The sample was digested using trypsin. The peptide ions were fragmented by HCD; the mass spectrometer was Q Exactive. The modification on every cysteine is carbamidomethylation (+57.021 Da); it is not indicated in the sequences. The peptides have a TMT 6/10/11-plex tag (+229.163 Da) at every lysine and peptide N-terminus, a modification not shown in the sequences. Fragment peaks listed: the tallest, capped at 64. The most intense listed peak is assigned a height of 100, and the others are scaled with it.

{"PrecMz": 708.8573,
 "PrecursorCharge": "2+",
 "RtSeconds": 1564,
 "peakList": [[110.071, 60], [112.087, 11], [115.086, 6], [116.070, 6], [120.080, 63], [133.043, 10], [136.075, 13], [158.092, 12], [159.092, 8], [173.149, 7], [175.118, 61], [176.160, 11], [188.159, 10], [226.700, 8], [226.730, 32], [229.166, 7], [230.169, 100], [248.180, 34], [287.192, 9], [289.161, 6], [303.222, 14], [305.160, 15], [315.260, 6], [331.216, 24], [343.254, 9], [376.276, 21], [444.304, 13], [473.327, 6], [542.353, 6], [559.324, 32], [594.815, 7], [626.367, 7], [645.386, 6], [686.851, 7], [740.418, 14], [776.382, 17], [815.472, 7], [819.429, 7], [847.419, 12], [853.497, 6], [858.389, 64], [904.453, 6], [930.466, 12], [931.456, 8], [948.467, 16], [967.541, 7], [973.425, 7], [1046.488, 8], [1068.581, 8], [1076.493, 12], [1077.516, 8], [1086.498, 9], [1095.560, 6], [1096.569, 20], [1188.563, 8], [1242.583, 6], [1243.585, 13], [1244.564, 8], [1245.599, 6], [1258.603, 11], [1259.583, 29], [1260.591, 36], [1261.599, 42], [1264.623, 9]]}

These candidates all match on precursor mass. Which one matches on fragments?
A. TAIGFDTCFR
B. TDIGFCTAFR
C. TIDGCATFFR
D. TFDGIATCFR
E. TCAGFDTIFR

C
b and y ions that find a matching peak: 5 for A, 7 for B, 11 for C, 5 for D and 5 for E.

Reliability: confident
Identified fragments:
112.087,imm(R-NH3)
120.080,imm(F)
133.043,imm(C(cam))
158.092,y1-NH3
175.118,y1
230.169,cleaved tag
303.222,a1
305.160,y2-NH3
331.216,b1
444.304,b2
559.324,b3
776.382,b5
819.429,a6
847.419,b6
858.389,y7
930.466,b7-H2O
931.456,b7-H2O M+1
948.467,b7
973.425,y8
1077.516,b8-H2O
1086.498,y9
1242.583,b9